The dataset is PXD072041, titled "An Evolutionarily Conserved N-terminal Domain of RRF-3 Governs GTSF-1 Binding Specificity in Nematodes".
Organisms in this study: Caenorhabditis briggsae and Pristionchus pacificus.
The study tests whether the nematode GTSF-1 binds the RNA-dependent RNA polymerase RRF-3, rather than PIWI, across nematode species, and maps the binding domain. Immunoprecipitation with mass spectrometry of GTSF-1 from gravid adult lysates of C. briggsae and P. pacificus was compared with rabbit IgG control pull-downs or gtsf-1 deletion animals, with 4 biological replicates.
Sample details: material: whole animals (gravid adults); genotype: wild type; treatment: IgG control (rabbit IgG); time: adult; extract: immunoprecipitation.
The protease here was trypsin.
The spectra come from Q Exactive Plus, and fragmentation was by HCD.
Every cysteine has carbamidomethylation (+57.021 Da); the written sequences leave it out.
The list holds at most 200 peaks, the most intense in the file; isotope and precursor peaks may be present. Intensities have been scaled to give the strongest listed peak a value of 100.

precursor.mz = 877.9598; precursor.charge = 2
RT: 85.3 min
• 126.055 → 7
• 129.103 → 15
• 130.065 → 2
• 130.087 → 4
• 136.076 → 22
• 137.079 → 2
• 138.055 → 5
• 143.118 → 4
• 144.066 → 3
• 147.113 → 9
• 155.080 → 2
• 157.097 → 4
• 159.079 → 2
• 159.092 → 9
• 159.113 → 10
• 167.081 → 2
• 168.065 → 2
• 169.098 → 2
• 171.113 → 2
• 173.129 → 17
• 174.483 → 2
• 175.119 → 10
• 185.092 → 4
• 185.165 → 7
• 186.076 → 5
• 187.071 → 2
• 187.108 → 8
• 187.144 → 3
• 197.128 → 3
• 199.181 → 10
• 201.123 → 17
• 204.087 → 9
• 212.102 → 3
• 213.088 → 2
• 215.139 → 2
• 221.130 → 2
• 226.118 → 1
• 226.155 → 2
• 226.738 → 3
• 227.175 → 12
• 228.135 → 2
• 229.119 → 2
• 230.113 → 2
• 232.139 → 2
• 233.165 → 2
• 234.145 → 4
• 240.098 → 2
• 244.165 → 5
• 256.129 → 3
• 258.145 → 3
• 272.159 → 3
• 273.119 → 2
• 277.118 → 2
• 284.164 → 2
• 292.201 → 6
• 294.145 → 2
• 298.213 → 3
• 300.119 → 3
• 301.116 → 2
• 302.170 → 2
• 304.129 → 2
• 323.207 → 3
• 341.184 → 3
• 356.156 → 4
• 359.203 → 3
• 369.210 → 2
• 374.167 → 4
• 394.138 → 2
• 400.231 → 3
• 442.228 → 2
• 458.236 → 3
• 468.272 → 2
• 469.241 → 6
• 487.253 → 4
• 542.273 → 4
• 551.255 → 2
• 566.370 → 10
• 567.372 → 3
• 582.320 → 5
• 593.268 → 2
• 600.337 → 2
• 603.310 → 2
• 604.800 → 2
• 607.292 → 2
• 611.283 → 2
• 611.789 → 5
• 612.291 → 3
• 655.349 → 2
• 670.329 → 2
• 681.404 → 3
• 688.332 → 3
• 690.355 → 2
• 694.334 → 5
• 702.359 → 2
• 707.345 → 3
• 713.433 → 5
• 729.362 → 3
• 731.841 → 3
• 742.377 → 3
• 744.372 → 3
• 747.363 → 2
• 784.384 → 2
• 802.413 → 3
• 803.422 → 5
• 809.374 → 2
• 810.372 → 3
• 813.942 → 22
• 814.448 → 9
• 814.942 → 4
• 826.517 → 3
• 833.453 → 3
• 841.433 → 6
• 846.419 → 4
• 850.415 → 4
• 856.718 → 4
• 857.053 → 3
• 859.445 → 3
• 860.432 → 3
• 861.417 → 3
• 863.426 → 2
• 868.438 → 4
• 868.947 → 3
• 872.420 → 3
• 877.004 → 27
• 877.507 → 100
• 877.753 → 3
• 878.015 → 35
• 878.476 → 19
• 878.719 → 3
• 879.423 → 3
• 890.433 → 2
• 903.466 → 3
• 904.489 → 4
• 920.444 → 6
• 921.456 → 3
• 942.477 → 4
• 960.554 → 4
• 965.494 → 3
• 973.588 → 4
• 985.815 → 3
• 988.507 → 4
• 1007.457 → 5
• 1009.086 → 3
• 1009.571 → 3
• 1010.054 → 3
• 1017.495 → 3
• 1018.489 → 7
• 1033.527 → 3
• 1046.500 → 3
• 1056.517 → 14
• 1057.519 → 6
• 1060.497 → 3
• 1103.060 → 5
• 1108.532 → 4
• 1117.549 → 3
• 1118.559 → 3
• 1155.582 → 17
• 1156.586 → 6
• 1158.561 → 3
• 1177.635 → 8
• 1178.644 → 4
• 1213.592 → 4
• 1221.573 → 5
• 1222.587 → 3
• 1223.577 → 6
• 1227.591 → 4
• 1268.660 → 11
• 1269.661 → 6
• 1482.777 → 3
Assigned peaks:
* 175.119 = y1
* 542.273 = y4
* 655.349 = y5
* 841.433 = y7
* 942.477 = y8
* 1056.517 = y9
* 1155.582 = y10
* 1268.660 = y11
* 1482.777 = y13
* 273.119 = b3
* 374.167 = b4
* 487.253 = b5
* 600.337 = b6
* 356.156 = b4-H2O
* 469.241 = b5-H2O
* 582.320 = b6-H2O
* 681.404 = b7-H2O
* 136.076 = Y immonium
* 137.079 = Y immonium 13C
* 1057.519 = y9 13C
* 1156.586 = y10 13C
* 1269.661 = y11 13C
Peptide candidates:
1. SGQTLLVNTDALGFYR (secure)
Formula: C78H123N21O25
Monoisotopic mass: 1753.8999 Da
Mass error: +2.9 ppm
Intensity explained: 16%
From protein: Peptidase (WBGene00103729, A0A8R1UBG3)
Residues: 1842-1857
Protein's organism: Pristionchus pacificus